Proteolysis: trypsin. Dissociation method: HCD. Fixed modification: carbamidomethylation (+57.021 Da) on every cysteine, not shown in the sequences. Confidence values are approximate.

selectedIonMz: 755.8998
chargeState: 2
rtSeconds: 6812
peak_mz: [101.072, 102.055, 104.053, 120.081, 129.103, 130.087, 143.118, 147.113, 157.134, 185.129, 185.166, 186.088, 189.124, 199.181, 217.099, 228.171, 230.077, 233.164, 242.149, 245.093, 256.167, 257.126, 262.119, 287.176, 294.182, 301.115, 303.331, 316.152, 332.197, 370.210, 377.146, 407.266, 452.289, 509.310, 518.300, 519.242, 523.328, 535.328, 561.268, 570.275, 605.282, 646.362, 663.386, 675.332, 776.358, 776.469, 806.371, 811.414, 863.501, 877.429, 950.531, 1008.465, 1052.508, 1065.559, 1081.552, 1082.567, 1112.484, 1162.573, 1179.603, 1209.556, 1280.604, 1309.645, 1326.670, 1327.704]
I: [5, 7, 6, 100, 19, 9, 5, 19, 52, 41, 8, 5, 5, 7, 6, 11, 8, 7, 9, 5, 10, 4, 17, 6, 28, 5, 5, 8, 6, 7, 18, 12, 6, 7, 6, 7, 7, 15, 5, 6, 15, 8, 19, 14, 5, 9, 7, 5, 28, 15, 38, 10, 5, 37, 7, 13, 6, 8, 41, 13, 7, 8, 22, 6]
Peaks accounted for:
101.07: immonium Q
120.08: immonium F
129.10: y1-H2O+
130.09: y1-NH3+
147.11: y1+
157.13: a2+
185.13: b2+
230.08: internal ND
242.15: internal IQ
257.13: internal QQ
262.12: internal FN
294.18: y2+
332.20: b3+
370.21: internal IQQ
377.15: internal FND
407.27: y3+
518.30: y4-NH3+
535.33: y4+
561.27: b5+
646.36: y5-NH3+
663.39: y5+
776.47: y6+
863.50: y7+
950.53: y8+
1065.56: y9+
1162.57: y10-NH3+
1179.60: y10+
1309.65: y11-NH3+
1326.67: y11+
Assignment: ALFNDSSIQQIFK [secure]
Modifications: none
Monoisotopic mass: 1509.7827 Da
Mass error: +1.5 ppm
Measured neutral mass: 1509.785 Da
Specificity: one end was not made by the enzyme
Order not fixed by the main ion series: A1-L2